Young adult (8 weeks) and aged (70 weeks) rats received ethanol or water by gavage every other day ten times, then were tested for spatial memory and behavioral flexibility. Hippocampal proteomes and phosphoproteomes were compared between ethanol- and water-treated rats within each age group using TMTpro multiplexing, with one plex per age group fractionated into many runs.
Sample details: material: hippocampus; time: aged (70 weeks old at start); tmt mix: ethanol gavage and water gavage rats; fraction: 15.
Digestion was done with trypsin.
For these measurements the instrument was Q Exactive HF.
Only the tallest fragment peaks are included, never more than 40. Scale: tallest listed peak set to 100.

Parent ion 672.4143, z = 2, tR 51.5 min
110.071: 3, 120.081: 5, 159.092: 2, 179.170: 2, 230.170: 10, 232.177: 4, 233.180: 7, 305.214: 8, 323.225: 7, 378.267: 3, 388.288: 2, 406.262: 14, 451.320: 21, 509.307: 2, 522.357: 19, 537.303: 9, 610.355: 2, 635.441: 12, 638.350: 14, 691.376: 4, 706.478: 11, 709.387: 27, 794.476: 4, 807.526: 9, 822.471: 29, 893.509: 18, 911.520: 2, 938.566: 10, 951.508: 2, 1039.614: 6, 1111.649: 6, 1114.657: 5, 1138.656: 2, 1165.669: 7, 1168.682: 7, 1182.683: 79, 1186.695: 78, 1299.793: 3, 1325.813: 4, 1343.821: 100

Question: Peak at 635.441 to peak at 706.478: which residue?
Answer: Gap 71.037: alanine (A), residue mass 71.037.

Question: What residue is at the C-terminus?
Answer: K (lysine).

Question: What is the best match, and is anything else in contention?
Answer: (tmtpro)-TMTALAK(tmtpro)
Confidence: 99%

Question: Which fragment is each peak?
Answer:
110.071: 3 ?, 120.081: 5 ?, 159.092: 2 ?, 179.170: 2 ?, 230.170: 10 ?, 232.177: 4 ?, 233.180: 7 ?, 305.214: 8 intact tag, 323.225: 7 ?, 378.267: 3 a1, 388.288: 2 ?, 406.262: 14 b1, 451.320: 21 y1, 509.307: 2 a2, 522.357: 19 y2, 537.303: 9 b2, 610.355: 2 a3, 635.441: 12 y3, 638.350: 14 b3, 691.376: 4 b4-H2O, 706.478: 11 y4, 709.387: 27 b4, 794.476: 4 a5, 807.526: 9 y5, 822.471: 29 b5, 893.509: 18 b6, 911.520: 2 ?, 938.566: 10 y6, 951.508: 2 ?, 1039.614: 6 ?, 1111.649: 6 ?, 1114.657: 5 ?, 1138.656: 2 ?, 1165.669: 7 ?, 1168.682: 7 ?, 1182.683: 79 ?, 1186.695: 78 ?, 1299.793: 3 ?, 1325.813: 4 ?, 1343.821: 100 precursor

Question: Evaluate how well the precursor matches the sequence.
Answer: Theoretical m/z 672.4143; mass error +0.1 ppm.